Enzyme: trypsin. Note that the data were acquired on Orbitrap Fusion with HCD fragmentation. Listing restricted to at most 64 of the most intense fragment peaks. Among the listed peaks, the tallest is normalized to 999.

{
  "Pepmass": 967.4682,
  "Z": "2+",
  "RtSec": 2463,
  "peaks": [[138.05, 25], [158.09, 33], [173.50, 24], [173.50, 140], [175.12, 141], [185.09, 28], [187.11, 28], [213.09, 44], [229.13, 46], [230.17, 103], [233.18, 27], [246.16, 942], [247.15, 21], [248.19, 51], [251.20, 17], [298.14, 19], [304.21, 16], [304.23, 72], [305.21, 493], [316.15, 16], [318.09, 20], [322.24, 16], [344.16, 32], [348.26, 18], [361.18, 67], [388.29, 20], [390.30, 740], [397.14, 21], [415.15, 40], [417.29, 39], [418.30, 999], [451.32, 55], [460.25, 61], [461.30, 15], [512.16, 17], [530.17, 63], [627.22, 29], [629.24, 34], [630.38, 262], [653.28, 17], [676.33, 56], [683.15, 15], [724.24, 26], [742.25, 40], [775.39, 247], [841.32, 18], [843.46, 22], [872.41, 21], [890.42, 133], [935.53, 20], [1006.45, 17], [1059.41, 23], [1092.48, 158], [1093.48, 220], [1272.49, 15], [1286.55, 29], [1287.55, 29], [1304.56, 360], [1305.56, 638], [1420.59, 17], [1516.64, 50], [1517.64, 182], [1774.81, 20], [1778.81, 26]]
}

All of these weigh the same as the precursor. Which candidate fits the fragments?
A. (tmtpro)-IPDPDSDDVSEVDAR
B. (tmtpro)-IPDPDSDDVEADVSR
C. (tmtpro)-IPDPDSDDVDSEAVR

The peptide is (tmtpro)-IPDPDSDDVSEVDAR (A). In terms of matched b and y ions, the counts are 12 for A, 9 for B and 9 for C.

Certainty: near certain, 99%
Labelled peaks:
158.09 y1-NH3
175.12 y1
185.09 internal PD-CO
187.11 internal VS
213.09 internal PD
229.13 y2-NH3
246.16 y2
298.14 internal VSE-H2O
305.21 cleaved tag
316.15 internal VSE
318.09 internal DSD
344.16 y3-NH3
361.18 y3
390.30 a1
415.15 internal DPDS
418.30 b1
460.25 y4
530.17 internal PDSDD
627.22 internal PDPDSD
629.24 internal PDSDDV
630.38 b3
676.33 y6
775.39 y7
872.41 y8-H2O
890.42 y8
1092.48 y10
1286.55 y12-H2O
1287.55 y12-H2O isotope
1304.56 y12
1516.64 y14